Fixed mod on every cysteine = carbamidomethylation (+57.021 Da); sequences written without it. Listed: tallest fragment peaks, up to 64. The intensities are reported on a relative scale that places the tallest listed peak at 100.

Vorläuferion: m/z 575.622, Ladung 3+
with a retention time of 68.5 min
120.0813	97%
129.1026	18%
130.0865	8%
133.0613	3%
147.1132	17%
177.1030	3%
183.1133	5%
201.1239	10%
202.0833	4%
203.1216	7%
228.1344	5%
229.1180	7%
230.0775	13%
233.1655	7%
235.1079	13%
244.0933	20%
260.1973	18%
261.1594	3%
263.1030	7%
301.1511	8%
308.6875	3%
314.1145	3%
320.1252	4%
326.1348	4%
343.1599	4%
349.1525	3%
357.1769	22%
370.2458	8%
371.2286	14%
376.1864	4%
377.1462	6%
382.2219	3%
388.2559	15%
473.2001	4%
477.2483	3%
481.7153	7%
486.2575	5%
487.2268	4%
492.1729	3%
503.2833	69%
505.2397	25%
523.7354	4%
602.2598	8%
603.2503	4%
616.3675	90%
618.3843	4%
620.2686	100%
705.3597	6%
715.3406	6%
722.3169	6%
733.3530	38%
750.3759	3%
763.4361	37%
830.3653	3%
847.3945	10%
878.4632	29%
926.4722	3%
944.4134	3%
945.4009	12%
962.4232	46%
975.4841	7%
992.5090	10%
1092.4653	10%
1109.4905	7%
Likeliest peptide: KGDGFDLNDFLDQLK, probability 0.99
Monoisotopic mass: 1723.8417 Da; Share of listed intensity explained: 94%; Bonds covered: 11 of 14; Protein match: Signal recognition particle protein (ffh, A0A6L9JQY5); Neutral mass: 1723.844 Da
Assignments:
m/z 120.0813: imm. F
m/z 129.1026: y1-18
m/z 130.0865: y1-17
m/z 147.1132: y1
m/z 201.1239: internal-DL-28
m/z 202.0833: internal-ND-28
m/z 228.1344: internal-LN
m/z 229.1180: internal-DL
m/z 230.0775: internal-ND
m/z 233.1655: internal-FL-28
m/z 235.1079: internal-FD-28
m/z 244.0933: internal-DQ
m/z 260.1973: y2
m/z 261.1594: internal-FL
m/z 263.1030: internal-FD
m/z 301.1511: b3
m/z 308.6875: y5^2+
m/z 320.1252: internal-DGF
m/z 343.1599: internal-DLN
m/z 357.1769: internal-LDQ
m/z 370.2458: y3-18
m/z 371.2286: y3-17
m/z 376.1864: internal-FDL
m/z 377.1462: internal-NDF
m/z 382.2219: y6^2+
m/z 388.2559: y3
m/z 473.2001: b9-17^2+
m/z 477.2483: a5
m/z 481.7153: b9^2+
m/z 486.2575: y4-17
m/z 487.2268: b5-18
m/z 503.2833: y4
m/z 505.2397: b5
m/z 602.2598: b6-18
m/z 616.3675: y5
m/z 620.2686: b6
m/z 705.3597: a7
m/z 715.3406: b7-18
m/z 733.3530: b7
m/z 763.4361: y6
m/z 830.3653: b8-17
m/z 847.3945: b8
m/z 878.4632: y7
m/z 944.4134: b9-18
m/z 945.4009: b9-17
m/z 962.4232: b9
m/z 975.4841: y8-17
m/z 992.5090: y8
m/z 1092.4653: b10-17
m/z 1109.4905: b10

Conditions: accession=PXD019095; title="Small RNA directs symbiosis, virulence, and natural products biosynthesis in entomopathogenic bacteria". Source organism: Photorhabdus laumondii. The digestion used trypsin. Acquisition instrument: Q Exactive.